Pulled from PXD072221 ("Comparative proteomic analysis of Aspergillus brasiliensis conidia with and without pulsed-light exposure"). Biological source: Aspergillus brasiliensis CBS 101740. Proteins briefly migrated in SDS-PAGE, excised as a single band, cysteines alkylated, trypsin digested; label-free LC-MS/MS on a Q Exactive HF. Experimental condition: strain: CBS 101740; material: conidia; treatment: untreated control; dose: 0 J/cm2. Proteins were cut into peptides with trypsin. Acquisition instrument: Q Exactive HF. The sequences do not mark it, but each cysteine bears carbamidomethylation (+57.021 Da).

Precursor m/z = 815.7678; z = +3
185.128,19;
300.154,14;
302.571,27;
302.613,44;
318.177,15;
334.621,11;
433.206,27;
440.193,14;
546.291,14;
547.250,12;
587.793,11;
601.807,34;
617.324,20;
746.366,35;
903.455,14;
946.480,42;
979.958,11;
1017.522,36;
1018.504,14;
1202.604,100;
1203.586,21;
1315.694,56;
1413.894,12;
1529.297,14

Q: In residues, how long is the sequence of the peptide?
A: 22 residues in total.

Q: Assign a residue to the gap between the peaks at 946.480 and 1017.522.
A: The interval measures 71.042 and matches alanine (A), residue mass 71.037.

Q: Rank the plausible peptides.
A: LADLFERDLEILASIEALDNGK
Certainty: 99%

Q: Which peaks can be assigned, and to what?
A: b2 (185.128) | b3 (300.154) | y3 (318.177) | y4 (433.206) | y5 (546.291) | b10^2 (601.807) | y6 (617.324) | y7 (746.366) | y9 (946.480) | y10 (1017.522) | b10 (1202.604) | b11 (1315.694)

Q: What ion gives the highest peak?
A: You are looking at b10 at m/z 1202.604, which corresponds to the first 10 residues (LADLFERDLE), charge 1+.

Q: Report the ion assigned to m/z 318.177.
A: The signal at m/z 318.177 corresponds to y3, namely the last 3 residues (NGK), charge 1+.

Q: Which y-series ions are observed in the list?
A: y3, y4, y5, y6, y7, y9 and y10.